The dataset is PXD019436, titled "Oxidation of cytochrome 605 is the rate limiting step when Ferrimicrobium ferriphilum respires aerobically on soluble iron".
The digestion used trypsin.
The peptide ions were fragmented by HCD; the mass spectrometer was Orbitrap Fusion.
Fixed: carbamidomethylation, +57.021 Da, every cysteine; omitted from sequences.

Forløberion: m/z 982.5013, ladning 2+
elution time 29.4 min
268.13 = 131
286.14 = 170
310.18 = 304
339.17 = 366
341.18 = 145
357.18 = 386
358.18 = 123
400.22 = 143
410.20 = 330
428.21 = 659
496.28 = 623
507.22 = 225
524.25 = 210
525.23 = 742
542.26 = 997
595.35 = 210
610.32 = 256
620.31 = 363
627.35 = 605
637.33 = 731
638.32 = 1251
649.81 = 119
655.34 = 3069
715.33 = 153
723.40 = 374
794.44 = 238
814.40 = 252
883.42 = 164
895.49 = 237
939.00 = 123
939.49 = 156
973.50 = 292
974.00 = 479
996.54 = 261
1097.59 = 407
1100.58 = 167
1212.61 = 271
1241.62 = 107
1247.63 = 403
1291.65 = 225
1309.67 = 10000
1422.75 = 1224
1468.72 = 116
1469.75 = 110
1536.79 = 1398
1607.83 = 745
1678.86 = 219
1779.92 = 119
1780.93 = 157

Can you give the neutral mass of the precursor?
With 1.00728 as the proton mass, (m/z − 1.00728) × 2 = 1962.988 Da.

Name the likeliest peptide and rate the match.
#1 SPTAANLPDTTTAGAVSVYK (firm, 99%)

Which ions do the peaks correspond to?
b3-18 at 268.13; b3 at 286.14; y2 at 310.18; b4-18 at 339.17; internal-PTAA at 341.18; b4 at 357.18; internal-TAAN at 358.18; a5 at 400.22; b5-18 at 410.20; b5 at 428.21; y4 at 496.28; b6-18 at 524.25; b6-17 at 525.23; b6 at 542.26; y5 at 595.35; a7 at 627.35; b7-18 at 637.33; b7-17 at 638.32; b7 at 655.34; y7 at 723.40; y8 at 794.44; y9 at 895.49; y19^2 at 939.00; y19^2 13C at 939.49; prec-18^2 at 973.50; prec-17^2 at 974.00; y10 at 996.54; y11 at 1097.59; y12 at 1212.61; y13-18 at 1291.65; y13 at 1309.67; y14 at 1422.75; b16 at 1468.72; y15 at 1536.79; y16 at 1607.83; y17 at 1678.86; y18 at 1779.92; y18 13C at 1780.93

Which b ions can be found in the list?
b3, b4, b5, b6, b7 and b16.

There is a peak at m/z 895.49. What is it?
You are looking at y9 at m/z 895.49, which corresponds to the last 9 residues (TAGAVSVYK), charge 1+.

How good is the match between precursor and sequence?
Computed m/z 982.5022, giving -0.9 ppm error.

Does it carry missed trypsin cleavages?
None were missed.